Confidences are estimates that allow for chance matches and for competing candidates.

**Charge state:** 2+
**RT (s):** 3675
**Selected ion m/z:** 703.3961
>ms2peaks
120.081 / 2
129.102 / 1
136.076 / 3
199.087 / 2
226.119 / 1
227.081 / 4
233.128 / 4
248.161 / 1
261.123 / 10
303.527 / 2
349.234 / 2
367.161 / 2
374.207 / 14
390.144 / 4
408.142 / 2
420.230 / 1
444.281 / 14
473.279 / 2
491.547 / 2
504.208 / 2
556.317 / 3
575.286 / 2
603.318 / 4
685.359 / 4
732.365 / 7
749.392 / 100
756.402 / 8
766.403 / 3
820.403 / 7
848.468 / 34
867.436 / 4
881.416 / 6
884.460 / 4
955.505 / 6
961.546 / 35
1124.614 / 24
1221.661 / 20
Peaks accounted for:
749.392,y(6)+
961.546,y(8)+
848.468,y(7)+
1124.614,y(9)+
1221.661,y(10)+
374.207,int(LPY)
261.123,int(PY)
732.365,y(6)-NH3+
233.128,int(PY-CO)
136.076,immonium Y
575.286,int(PSYNI)
473.279,int(PYLV)
Best match: ALPYLVPSYNIR
Estimated confidence: 0.90
Modifications: none; Chemical formula: C67H104N16O17; Calculated monoisotopic mass: 1404.7765 Da; Intensity explained: 74%; Bond coverage: 5 of 11; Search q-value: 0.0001; Measured neutral mass: 1404.778 Da

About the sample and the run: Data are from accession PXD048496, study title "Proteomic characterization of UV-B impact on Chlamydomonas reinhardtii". In terms of species, the sample is from Chlamydomonas reinhardtii. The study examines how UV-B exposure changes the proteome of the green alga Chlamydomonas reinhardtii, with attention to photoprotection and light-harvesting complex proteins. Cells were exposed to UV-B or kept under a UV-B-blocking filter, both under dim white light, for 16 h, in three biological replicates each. The sample: material: cells, membrane-enriched pellet; treatment: control (UV-B blocked); time: 16 h; medium: High Salt Medium. Protein cleavage by trypsin. Which instrument? Q Exactive HF.